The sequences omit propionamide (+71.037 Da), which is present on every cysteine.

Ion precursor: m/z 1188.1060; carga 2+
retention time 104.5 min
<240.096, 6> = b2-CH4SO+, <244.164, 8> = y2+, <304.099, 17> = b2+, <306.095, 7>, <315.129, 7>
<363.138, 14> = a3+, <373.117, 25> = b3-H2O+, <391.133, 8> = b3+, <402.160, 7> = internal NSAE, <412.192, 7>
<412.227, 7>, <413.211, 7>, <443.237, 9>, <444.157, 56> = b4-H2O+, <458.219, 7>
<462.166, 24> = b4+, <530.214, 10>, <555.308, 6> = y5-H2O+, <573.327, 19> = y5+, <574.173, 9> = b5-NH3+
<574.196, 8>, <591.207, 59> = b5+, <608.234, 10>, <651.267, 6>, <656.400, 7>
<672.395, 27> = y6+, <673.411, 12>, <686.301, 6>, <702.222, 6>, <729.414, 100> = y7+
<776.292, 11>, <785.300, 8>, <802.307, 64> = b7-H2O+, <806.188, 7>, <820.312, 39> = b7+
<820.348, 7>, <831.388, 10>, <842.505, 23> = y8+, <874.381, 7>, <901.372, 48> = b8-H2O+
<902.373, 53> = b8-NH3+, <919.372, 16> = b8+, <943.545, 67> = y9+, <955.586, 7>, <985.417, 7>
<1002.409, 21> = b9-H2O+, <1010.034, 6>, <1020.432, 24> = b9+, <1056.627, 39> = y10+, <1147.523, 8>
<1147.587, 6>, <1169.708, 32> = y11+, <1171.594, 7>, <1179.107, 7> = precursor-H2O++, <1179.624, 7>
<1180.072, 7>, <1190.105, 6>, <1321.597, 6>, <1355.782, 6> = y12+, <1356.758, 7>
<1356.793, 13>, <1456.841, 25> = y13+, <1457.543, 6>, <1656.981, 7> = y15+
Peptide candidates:
1. [Acetyl]-M[Oxidation]NSAEQTVTWLITLGVLESPK - almost certain, 99%
Intensity explained: 77%
Organism: Homo sapiens
Measured neutral mass: 2374.197 Da
Stretches of unproven order: M1-N2, L17-S19, P20-K21

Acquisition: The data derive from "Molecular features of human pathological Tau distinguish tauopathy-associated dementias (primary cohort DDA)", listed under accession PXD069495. Source species: Homo sapiens. Sample conditions: material: cerebral cortex; clinical group: chronic traumatic encephalopathy; extract: sarkosyl-insoluble fraction. The protein sample was treated with trypsin for digestion. Which instrument? timsTOF Pro.